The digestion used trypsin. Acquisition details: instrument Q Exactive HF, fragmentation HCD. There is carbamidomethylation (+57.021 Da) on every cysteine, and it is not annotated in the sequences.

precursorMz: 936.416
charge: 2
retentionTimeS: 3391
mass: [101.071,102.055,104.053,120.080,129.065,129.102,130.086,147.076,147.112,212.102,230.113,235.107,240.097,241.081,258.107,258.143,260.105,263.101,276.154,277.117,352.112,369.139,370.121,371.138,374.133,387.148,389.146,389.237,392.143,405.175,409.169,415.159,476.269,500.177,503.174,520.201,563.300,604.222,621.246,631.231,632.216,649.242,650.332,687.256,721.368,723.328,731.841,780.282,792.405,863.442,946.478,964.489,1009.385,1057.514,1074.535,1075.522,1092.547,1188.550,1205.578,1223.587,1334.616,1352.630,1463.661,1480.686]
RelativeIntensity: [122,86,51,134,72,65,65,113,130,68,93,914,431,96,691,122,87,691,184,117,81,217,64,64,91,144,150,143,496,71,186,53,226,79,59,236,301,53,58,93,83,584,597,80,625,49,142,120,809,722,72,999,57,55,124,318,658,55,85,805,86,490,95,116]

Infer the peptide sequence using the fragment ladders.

Precursor (2+) at m/z 936.416: neutral mass 1870.817 Da.

Series: y; read from: C-terminus; start: water plus a proton (19.018):
y1 147.112: +128.094 = K
y2 276.154: +129.042 = E
y3 389.237: +113.083 = L/I
y4 476.269: +87.032 = S
y5 563.300: +87.031 = S
y6 650.332: +87.032 = S
y7 721.368: +71.036 = A
y8 792.405: +71.037 = A
y9 863.442: +71.037 = A
y10 964.489: +101.047 = T
y11 1092.547: +128.058 = Q
y12 1223.587: +131.040 = M
y13 1352.630: +129.043 = E
y14 1480.686: +128.056 = Q
End of the y ladder to MH+: 391.14 = a gap, not read here

In the b series, reading runs from the N-terminus and begins at a proton (1.007):
b2 263.101: +262.094 = a gap that fits D + F, or M + M (order open)
b3 392.143: +129.042 = E
b4 520.201: +128.058 = Q
b5 649.242: +129.041 = E
b6 780.282: +131.040 = M
b8 1009.385: +229.103 = a gap that fits Q + T (order open)

These steps get as far as {262.094}EQEMQTAAASSSLEK, leaving the gaps open. Mass does not tell L from I, so L stands for either.

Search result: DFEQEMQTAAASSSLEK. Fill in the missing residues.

262.094: DF, 262.095 by calculation
The peptide's calculated mass is 1870.825 Da.

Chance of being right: 99%
Peak annotations: 964.489 y10; 235.107 a2; 792.405 y8; 1223.587 y12; 863.442 y9; 258.107 int EQ; 263.101 b2; 1092.547 y11; 721.368 y7; 650.332 y6; 649.242 b5; 392.143 b3; 1352.630 y13; 240.097 int EQ-H2O; 1075.522 y11-NH3; 563.300 y5; 520.201 b4; 476.269 y4; 369.139 int EQE-H2O; 276.154 y2; 389.146 int QEM; 387.148 int EQE; 389.237 y3; 731.841 y14-H2O²⁺; 120.080 immonium F; 147.112 y1; 1074.535 y11-H2O; 258.143 y2-H2O; 101.071 immonium Q; 780.282 b6; 277.117 int FE; 1480.686 y14; 1463.661 y14-NH3; 631.231 b5-H2O; 230.113 int QT; 374.133 b3-H2O; 260.105 int MQ; 1334.616 y13-H2O; 102.055 immonium E; 1205.578 y12-H2O; 632.216 b5-NH3; 946.478 y10-H2O; 405.175 int FEQ; 212.102 int QT-H2O; 129.102 y1-H2O; 130.086 y1-NH3; 371.138 int QEM-H2O; 503.174 b4-NH3; 621.246 a5; 1009.385 b8; 104.053 immonium M